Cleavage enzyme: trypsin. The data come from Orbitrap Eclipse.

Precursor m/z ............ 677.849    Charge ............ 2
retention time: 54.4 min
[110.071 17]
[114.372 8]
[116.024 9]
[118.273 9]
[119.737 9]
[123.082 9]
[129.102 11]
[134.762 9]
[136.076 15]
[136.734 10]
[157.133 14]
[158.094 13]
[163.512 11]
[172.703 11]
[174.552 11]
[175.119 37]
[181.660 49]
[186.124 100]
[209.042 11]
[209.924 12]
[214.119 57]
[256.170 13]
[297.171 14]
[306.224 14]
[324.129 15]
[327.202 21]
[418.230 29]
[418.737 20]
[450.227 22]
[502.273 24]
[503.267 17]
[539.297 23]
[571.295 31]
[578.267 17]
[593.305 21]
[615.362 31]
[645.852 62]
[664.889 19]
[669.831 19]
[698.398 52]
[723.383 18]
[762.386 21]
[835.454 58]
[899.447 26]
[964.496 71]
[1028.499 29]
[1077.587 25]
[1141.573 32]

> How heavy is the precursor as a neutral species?
Computed: 1353.683 Da. Method: (m/z − 1.00728) × 2.

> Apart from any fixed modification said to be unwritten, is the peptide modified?
Yes, as follows: oxidation on M6.

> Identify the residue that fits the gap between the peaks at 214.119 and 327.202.
Gap: 113.083 | Match: leucine or isoleucine (L/I) | Residue mass: 113.084

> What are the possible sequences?
NVIEHM(ox)LANAAR 99%

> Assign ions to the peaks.
y1 175.12; y5 502.27; y6 615.36; y7 762.39; y8 899.45; y8²⁺ 450.23; y9 1028.50; y10 1141.57; y10²⁺ 571.30; b2 214.12; b3 327.20; b5 593.31; y1-NH3 158.09; y7-CH4SO 698.40; y8-CH4SO 835.45; y8-CH4SO²⁺ 418.23; y9-CH4SO 964.50; y10-CH4SO²⁺ 539.30; a2 186.12; p-CH4SO²⁺ 645.85; immonium H 110.07

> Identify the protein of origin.
Amidophosphoribosyltransferase (purF, P9WHQ7), residues 499 to 510.

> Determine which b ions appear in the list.
b2, b3 and b5.

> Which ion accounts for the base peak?
The ion observed at m/z 186.124 is a2. It represents the first 2 residues (NV), charge 1+, minus CO.

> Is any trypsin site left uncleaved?
No.